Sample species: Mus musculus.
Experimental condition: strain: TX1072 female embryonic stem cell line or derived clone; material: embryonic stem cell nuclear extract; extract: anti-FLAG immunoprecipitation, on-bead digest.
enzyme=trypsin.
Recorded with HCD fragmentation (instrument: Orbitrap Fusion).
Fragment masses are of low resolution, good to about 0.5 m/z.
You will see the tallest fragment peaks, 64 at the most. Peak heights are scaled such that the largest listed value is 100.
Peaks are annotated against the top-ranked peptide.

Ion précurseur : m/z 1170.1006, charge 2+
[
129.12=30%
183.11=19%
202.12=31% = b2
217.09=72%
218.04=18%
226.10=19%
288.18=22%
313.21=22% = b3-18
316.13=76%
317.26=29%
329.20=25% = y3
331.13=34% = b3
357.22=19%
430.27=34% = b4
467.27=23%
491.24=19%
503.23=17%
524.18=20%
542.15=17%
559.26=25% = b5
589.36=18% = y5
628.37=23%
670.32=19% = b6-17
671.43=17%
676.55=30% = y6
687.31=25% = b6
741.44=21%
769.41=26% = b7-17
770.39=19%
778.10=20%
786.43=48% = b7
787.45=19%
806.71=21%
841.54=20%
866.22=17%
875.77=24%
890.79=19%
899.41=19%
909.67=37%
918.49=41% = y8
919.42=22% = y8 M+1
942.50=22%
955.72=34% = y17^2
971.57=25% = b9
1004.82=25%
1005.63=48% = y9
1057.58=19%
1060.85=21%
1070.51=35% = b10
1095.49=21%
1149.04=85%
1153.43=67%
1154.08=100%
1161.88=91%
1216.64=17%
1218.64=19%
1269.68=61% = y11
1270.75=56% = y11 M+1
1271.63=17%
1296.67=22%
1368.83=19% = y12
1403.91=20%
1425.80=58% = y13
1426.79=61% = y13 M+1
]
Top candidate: NSEVEQVKGVTYSLESFLGPR
Assignment confidence: 99%
PTMs: none
Elemental formula: C103H163N27O35
Theoretical neutral mass: 2338.1805 Da
Mass error: +2.6 ppm
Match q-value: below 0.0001
Neutral mass: 2338.187 Da